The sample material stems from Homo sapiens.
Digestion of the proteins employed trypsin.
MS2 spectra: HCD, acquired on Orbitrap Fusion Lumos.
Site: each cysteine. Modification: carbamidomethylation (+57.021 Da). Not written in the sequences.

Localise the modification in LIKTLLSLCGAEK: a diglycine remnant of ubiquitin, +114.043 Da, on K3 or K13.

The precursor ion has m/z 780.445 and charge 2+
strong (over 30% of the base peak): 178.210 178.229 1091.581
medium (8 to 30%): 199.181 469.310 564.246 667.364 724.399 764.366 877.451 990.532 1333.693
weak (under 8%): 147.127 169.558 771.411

It sits on K3: LIK(+114.04)TLLSLCGAEK. What is seen for y8 at 877.451, y9 at 990.532 and y10 at 1091.581 fits K3 and does not fit K13.

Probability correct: 99%
Fragment ions: 199.18 a2; 469.31 b3; 564.25 y5; 667.36 y11 2+; 764.37 y7; 877.45 y8; 990.53 y9; 1091.58 y10